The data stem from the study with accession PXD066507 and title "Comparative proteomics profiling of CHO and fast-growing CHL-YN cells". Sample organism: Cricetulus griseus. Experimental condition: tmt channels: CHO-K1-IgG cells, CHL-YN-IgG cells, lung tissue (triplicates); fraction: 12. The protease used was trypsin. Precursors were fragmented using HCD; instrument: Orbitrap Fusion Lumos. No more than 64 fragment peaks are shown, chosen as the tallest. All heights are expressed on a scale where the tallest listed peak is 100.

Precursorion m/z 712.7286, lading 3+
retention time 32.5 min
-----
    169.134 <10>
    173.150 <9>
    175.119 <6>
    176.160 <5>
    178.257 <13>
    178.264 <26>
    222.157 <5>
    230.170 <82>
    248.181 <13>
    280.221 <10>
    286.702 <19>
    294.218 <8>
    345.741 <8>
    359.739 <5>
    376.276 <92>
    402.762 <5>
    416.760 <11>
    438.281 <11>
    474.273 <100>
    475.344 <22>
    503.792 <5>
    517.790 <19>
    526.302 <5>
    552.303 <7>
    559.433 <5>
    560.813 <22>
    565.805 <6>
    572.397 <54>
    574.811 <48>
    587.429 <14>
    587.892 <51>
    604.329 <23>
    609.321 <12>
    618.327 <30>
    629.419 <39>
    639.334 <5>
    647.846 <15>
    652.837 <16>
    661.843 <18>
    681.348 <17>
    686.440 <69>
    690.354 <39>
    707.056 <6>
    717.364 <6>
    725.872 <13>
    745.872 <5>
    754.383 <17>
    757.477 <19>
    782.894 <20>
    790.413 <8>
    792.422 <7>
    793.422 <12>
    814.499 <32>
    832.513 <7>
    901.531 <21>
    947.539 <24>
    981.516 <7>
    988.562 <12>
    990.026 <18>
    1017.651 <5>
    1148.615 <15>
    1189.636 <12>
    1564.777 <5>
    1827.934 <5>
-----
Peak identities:
mz,ion
376.28,y1 +K(tmt)
475.34,y2 +V
572.40,y3 +P
286.70,y3++
629.42,y4 +G
686.44,y5 +G
757.48,y6 +A
814.50,y7 +G
901.53,y8 +S
988.56,y9 +S
1189.64,y11 +SN
652.84,y12++ +D
587.43,b1 +(tmt)-K(tmt)
294.22,b1++
359.74,b2++ +M
832.51,b3 +N
416.76,b3++
947.54,b4 +D
474.27,b4++
517.79,b5++ +S
1148.62,b6 +N
574.81,b6++
618.33,b7++ +S
661.84,b8++ +S
690.35,b9++ +G
725.87,b10++ +A
754.38,b11++ +G
1564.78,b12 +G
782.89,b12++
565.81,b6-H2O++
609.32,b7-H2O++
681.35,b9-H2O++
717.36,b10-NH3++
745.87,b11-NH3++
559.43,a1
707.06,precursor-NH3+++
230.17,whole tag
Top hit: (tmt)-K(tmt)MNDSNSSGAGGPVK(tmt)
How sure: 99%
PTMs: a TMT 6/10/11-plex tag on the N-terminus, a TMT 6/10/11-plex tag on K1 and a TMT 6/10/11-plex tag on K15 | Intensity explained: 75% | Bond coverage: 14 of 14 | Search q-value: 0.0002 | From protein: small monomeric GTPase (Rab8b, G3H515) | Location: 176-190 | Organism: Cricetulus griseus | Precursor neutral mass: 2135.164 Da